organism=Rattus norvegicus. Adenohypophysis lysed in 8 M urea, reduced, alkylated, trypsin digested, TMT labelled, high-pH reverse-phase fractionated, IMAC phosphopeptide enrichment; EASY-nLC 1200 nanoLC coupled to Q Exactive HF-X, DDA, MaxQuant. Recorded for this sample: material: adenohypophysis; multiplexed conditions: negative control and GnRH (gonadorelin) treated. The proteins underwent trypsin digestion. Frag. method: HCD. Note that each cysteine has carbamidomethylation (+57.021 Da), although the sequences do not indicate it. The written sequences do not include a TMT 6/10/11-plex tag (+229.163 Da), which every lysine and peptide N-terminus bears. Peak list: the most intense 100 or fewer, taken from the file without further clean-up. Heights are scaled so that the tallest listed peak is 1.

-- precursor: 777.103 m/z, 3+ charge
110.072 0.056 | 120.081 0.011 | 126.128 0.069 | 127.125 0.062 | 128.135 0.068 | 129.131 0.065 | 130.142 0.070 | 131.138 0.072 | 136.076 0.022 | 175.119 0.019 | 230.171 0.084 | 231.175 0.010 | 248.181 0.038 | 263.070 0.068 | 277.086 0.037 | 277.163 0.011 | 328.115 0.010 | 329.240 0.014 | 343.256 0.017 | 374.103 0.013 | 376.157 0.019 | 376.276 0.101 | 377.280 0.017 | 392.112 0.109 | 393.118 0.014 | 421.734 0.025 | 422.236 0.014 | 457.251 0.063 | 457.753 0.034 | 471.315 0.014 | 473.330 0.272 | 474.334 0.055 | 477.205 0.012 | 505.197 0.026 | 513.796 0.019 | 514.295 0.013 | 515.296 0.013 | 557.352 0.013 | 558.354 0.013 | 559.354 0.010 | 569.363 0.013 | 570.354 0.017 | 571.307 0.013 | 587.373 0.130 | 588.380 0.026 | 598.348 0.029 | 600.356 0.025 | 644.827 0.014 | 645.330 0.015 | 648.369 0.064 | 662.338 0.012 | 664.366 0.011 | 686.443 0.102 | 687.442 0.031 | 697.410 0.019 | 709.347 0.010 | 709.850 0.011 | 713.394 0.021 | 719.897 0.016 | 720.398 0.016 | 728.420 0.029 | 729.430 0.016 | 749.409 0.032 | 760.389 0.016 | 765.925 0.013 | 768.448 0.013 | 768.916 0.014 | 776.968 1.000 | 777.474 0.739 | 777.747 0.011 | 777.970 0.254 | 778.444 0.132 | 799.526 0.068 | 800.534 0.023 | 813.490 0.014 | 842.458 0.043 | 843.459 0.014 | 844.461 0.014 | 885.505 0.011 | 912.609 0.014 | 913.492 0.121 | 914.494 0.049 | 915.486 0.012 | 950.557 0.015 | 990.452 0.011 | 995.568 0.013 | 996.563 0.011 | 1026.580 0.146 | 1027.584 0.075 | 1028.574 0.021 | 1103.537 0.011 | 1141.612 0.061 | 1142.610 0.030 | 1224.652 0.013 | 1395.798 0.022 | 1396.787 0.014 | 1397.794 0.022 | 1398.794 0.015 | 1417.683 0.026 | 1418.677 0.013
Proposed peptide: LQEQNAIDM[Oxidation]EIIVNPK (prob. 99%)
Mods: oxidation on M9 | Elemental formula: C96[13C]8H175N23[15N]2O32S | Monoisotopic mass: 2328.2765 Da | Intensity explained: 43% | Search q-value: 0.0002 | Protein match: UTP--glucose-1-phosphate uridylyltransferase (Ugp2, A0A9K3Y8H8) | Position in protein: 342-357 | Taxon: Rattus norvegicus | Precursor neutral mass: 2328.287 Da | Residues the ladder does not order: M9-E10
Peak identities:
126.128 → reporter ion
127.125 → reporter ion
128.135 → reporter ion
129.131 → reporter ion
130.142 → reporter ion
131.138 → reporter ion
230.171 → whole tag
231.175 → whole tag 13C
263.070 → int(DM[Oxidation])
277.086 → int(M[Oxidation]E)
343.256 → b1
374.103 → int(DM[Oxidation]E-18)
376.157 → int(IDM[Oxidation])
376.276 → y1
377.280 → y1 13C
392.112 → int(DM[Oxidation]E)
393.118 → int(DM[Oxidation]E) 13C
471.315 → b2
473.330 → y2
474.334 → y2 13C
505.197 → int(IDM[Oxidation]E)
569.363 → y3-18
587.373 → y3
588.380 → y3 13C
600.356 → b3
686.443 → y4
687.442 → y4 13C
728.420 → b4
799.526 → y5
800.534 → y5 13C
842.458 → b5
843.459 → b5 13C
844.461 → b5 13C2
885.505 → a6
912.609 → y6
913.492 → b6
914.494 → b6 13C
1026.580 → b7
1027.584 → b7 13C
1141.612 → b8
1142.610 → b8 13C
1224.652 → b9-64
1417.683 → b10
1418.677 → b10 13C